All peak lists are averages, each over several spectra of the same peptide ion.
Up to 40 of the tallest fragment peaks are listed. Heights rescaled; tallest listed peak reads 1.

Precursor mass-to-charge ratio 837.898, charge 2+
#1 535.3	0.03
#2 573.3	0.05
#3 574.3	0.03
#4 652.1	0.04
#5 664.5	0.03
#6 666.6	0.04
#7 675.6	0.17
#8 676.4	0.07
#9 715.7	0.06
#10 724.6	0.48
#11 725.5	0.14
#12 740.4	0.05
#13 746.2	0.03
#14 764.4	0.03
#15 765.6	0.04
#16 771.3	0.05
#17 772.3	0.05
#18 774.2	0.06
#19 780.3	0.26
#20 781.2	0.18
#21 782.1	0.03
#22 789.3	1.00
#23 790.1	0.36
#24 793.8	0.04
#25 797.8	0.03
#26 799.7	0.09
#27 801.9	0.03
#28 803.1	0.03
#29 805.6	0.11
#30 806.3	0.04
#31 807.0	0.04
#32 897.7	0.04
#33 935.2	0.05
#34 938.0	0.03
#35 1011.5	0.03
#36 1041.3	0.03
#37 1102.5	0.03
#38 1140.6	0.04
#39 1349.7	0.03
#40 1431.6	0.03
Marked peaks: 535.3: y4 | 664.5: y5 +E | 724.6: y11 2+ | 740.4: b6 | 1011.5: b8 +RD | 1140.6: b9 +E | 1349.7: y11-H3PO4 | 675.6: y11-H3PO4 2+ | 789.3: precursor-H3PO4 2+
Call: NIPFS[Phospho]TRDEQFLK
Match confidence: low
Other contenders: NIPFST[Phospho]RDEQFLK [low]
Positional isomers that this scan does not fully resolve.

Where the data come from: The sample derives from Plasmodium falciparum. Frag. method: CID. MS2 resolution: low (0.5 m/z tolerance).